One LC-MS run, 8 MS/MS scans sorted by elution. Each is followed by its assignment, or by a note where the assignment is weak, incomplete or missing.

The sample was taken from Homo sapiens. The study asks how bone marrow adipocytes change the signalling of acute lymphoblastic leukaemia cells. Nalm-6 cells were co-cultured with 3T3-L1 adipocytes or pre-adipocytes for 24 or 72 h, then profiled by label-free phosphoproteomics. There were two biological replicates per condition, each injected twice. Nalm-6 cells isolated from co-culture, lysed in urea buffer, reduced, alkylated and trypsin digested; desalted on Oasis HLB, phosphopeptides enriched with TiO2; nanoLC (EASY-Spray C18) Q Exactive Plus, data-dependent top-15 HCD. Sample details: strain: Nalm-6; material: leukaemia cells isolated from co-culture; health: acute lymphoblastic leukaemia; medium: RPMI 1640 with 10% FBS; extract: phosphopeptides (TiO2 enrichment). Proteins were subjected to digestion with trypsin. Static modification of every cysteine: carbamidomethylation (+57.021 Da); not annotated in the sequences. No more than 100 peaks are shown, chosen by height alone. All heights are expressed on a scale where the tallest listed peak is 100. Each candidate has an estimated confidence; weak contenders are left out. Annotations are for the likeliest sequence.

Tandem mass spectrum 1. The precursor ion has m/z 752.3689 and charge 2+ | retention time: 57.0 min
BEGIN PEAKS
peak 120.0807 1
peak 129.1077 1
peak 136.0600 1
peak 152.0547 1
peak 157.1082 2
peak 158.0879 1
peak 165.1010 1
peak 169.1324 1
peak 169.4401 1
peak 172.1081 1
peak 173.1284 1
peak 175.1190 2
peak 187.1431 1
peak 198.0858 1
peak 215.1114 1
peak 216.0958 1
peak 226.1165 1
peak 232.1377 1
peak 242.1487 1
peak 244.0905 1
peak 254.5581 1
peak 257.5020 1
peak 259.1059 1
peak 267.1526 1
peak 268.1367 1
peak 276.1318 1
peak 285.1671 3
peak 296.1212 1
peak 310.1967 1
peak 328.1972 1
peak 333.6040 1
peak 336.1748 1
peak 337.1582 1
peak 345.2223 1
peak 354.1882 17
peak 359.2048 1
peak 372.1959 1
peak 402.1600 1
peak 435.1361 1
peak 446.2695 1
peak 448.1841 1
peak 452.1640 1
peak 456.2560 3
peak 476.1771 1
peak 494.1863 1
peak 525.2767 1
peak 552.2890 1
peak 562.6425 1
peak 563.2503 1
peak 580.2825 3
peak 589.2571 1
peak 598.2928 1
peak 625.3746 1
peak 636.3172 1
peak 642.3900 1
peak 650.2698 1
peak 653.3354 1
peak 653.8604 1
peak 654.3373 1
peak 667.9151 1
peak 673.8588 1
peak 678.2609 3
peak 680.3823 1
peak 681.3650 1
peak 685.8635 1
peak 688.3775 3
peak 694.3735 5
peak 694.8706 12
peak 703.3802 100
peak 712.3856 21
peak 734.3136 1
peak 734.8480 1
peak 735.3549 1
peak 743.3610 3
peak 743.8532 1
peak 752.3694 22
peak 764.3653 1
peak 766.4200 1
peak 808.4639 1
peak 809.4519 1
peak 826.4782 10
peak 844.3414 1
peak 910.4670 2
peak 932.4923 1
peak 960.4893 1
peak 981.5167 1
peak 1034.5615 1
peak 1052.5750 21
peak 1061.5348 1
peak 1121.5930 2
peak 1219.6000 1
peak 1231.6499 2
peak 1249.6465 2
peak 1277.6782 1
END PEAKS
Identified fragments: 157.11 -> y1-H2O, 175.12 -> y1, 215.11 -> y2-NH3, 232.14 -> y2, 285.17 -> b2, 328.20 -> y3-NH3, 345.22 -> y3, 354.19 -> b3-H3PO4, 435.14 -> b3-NH3, 446.27 -> y4, 452.16 -> b3, 580.28 -> b5-H3PO4, 642.39 -> y6, 650.27 -> a5, 678.26 -> b5, 703.38 -> precursor-H3PO4²⁺, 743.36 -> precursor-H2O²⁺, 743.85 -> precursor-NH3²⁺, 752.37 -> precursor²⁺, 764.37 -> b7-H3PO4, 808.46 -> y8-H2O, 809.45 -> y8-NH3, 826.48 -> y8, 844.34 -> b7-H2O, 960.49 -> b9-H3PO4, 1034.56 -> y10-H2O, 1052.58 -> y10, 1061.53 -> b10-H3PO4, 1121.59 -> y11-H3PO4, 1231.65 -> b12-H3PO4, 1249.65 -> y12-H3PO4
Matches:
1) RQS(ph)PEPSPVTLGR | strong

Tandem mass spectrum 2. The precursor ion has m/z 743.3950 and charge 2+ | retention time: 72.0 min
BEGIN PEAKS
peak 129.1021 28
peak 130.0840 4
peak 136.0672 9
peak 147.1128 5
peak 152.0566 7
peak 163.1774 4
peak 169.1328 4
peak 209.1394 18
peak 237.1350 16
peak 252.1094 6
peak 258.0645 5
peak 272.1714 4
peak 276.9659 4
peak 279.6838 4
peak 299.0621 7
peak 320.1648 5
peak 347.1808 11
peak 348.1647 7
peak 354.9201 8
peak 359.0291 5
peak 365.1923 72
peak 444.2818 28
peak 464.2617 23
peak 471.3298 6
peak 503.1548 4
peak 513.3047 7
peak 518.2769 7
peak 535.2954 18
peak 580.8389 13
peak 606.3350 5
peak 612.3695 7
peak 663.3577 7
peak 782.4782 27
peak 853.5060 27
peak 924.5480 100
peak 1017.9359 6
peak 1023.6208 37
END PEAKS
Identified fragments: 129.10 -> y1-H2O, 130.08 -> y1-NH3, 147.11 -> y1, 209.14 -> int. HV-CO, 237.14 -> int. HV, 252.11 -> int. NH, 347.18 -> b3-H2O, 348.16 -> b3-NH3, 365.19 -> b3, 444.28 -> y4, 464.26 -> b4, 513.30 -> y5-H3PO4, 518.28 -> b5-NH3, 535.30 -> b5, 580.84 -> y12-H3PO4²⁺, 606.34 -> b6, 612.37 -> y6-H3PO4, 663.36 -> b7, 782.48 -> y8-H3PO4, 924.55 -> y10-H3PO4, 1023.62 -> y11-H3PO4
Matches:
1) LNHVAAGLVS(ph)PSLK | very strong

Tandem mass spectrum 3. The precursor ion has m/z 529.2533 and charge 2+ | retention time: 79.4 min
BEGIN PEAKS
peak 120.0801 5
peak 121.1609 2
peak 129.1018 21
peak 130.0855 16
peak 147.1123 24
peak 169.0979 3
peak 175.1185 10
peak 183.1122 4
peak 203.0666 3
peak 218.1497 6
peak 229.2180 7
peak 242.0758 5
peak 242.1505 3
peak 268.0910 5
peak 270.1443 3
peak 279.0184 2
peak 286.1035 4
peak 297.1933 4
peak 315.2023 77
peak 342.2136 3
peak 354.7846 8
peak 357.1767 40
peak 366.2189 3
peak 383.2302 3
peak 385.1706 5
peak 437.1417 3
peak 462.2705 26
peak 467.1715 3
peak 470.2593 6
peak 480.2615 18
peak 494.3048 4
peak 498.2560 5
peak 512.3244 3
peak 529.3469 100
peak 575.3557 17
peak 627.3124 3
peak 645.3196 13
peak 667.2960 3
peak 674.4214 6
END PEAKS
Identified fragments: 120.08 -> Imm-F, 129.10 -> y1-H2O, 130.09 -> y1-NH3, 147.11 -> y1, 169.10 -> int. PA, 203.07 -> b2, 218.15 -> y2, 286.10 -> b3-H3PO4, 297.19 -> y3-H2O, 315.20 -> y3, 385.17 -> b4-H3PO4, 462.27 -> y4, 480.26 -> precursor-H3PO4²⁺, 498.26 -> b5-H3PO4, 575.36 -> y5, 645.32 -> b6-H3PO4, 674.42 -> y6
Matches:
1) SDT(ph)VLFPAK | strong
2) S(ph)DTVLFPAK | very weak
Too few site-determining ions to place the modification firmly.

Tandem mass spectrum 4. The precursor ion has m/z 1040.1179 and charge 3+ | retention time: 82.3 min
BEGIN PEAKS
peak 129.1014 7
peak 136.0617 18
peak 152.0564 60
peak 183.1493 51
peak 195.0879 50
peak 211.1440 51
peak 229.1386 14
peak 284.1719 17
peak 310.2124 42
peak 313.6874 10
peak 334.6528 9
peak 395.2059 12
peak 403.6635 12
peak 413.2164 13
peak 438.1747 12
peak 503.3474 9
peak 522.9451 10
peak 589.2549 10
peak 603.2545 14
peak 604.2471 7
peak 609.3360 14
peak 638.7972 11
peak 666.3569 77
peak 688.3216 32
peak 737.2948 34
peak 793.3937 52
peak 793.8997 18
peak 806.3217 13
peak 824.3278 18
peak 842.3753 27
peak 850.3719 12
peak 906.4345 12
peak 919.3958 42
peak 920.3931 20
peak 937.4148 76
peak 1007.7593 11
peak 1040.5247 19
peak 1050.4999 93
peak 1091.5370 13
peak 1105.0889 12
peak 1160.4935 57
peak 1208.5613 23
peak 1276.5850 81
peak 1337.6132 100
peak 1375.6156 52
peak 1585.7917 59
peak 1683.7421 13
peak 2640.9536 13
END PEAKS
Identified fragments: 129.10 -> y1-H2O, 183.15 -> int. PI-CO, 195.09 -> b2, 211.14 -> int. PI, 284.17 -> y2, 310.21 -> int. PIV, 395.21 -> y3-H2O, 403.66 -> b8-H2O²⁺, 413.22 -> y3, 438.17 -> b4, 609.34 -> y5, 666.36 -> y6, 737.29 -> b7, 806.32 -> b8-H2O, 824.33 -> b8, 842.38 -> y15-H3PO4²⁺, 906.43 -> y8-H2O, 919.40 -> b9-H2O, 920.39 -> b9-H2O+i, 937.41 -> b9, 1050.50 -> b10, 1208.56 -> b12, 1337.61 -> b13
Matches:
1) GHNEGNQSLISAEPIVVS(ph)S(ph)DEEGPVEHK | strong

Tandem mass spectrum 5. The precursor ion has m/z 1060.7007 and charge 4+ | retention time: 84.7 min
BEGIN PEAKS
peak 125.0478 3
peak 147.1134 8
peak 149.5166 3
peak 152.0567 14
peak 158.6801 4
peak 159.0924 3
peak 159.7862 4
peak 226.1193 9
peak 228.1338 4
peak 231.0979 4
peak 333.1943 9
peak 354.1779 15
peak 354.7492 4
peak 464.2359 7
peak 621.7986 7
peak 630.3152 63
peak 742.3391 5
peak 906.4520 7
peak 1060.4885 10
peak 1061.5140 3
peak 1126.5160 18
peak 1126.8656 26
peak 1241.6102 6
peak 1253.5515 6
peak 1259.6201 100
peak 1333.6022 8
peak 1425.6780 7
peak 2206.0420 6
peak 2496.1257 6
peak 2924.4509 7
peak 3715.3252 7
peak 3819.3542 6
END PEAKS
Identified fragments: 147.11 -> y1, 159.09 -> Imm-W, 226.12 -> int. QP, 228.13 -> int. LN, 231.10 -> int. TE, 333.19 -> y2, 354.18 -> int. QPQ, 464.24 -> y3, 621.80 -> y10-NH3²⁺, 630.32 -> y10²⁺, 906.45 -> y7, 1241.61 -> y10-H2O, 1253.55 -> b11, 1259.62 -> y10
Matches:
1) YGTELNQGDM(ox)KPPS(ph)YDSDEGNETEVQPQQNSQLMWK | very weak
2) YGTELNQGDM(ox)KPPSYDS(ph)DEGNETEVQPQQNSQLMWK | very weak
3) YGTELNQGDM(ox)KPPSYDSDEGNET(ph)EVQPQQNSQLMWK | very weak
4) YGTELNQGDM(ox)KPPSY(ph)DSDEGNETEVQPQQNSQLMWK | very weak
Too few site-determining ions to place the modification firmly.

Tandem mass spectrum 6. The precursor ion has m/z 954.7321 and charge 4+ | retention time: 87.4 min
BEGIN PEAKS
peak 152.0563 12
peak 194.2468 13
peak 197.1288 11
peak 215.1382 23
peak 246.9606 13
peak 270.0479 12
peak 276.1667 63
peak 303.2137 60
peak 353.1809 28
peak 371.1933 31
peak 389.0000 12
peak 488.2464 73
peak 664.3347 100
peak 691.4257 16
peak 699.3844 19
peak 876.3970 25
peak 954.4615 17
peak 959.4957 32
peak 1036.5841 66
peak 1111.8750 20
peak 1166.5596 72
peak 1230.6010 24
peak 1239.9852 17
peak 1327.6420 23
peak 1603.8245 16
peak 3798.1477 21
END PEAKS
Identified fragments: 215.14 -> a2, 303.21 -> y2, 353.18 -> b3-H2O, 371.19 -> b3, 664.33 -> y12²⁺, 699.38 -> y6, 959.50 -> y8, 1230.60 -> y11, 1327.64 -> y12
Matches:
1) EIQISPS(ph)PKPHASLPPLPLYDQPPSSPYPSPDKR | very weak
2) EIQIS(ph)PSPKPHASLPPLPLYDQPPSSPYPSPDKR | very weak
3) EIQISPSPKPHAS(ph)LPPLPLYDQPPSSPYPSPDKR | very weak
4) EIQISPSPKPHASLPPLPLY(ph)DQPPSSPYPSPDKR | very weak
Too few site-determining ions to place the modification firmly.

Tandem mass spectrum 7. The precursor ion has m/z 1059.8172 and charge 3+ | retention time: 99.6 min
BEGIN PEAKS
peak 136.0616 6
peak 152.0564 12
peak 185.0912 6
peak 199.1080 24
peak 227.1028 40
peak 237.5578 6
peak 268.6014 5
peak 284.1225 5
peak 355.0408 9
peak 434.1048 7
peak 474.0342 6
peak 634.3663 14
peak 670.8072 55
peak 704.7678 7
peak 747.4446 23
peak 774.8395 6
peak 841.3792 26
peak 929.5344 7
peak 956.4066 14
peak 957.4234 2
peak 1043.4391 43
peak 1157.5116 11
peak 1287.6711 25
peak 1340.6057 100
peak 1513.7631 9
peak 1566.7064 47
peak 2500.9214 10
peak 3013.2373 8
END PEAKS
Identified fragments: 185.09 -> int. PS, 199.11 -> int. PE-CO, 227.10 -> int. PE, 284.12 -> int. GPE, 634.37 -> b6, 670.81 -> y14²⁺, 747.44 -> b7, 841.38 -> y9, 956.41 -> y10, 1043.44 -> y11, 1287.67 -> b13-H3PO4, 1340.61 -> y14, 1513.76 -> b15-H3PO4, 1566.71 -> y16
Matches:
1) AQLLHALS(ph)LDEGGPEPEPSLSDSSSGGSFGR | strong

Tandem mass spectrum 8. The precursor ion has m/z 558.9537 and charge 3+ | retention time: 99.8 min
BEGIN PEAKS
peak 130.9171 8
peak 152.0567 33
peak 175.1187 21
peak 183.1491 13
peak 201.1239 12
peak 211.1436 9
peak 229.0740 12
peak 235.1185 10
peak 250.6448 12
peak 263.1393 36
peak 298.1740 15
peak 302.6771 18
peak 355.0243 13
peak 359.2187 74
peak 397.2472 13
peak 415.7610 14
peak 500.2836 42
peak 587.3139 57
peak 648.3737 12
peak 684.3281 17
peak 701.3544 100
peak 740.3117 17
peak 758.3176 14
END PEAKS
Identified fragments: 175.12 -> y1, 183.15 -> a2, 201.12 -> int. SI, 211.14 -> b2, 250.64 -> y4²⁺, 298.17 -> b3, 397.25 -> int. PSIV, 500.28 -> y4, 587.31 -> y5, 684.33 -> y6-NH3, 701.35 -> y6
Matches:
1) IPSIVSS(ph)PLNSPLDR | weak
2) IPSIVS(ph)SPLNSPLDR | very weak
Too few site-determining ions to place the modification firmly.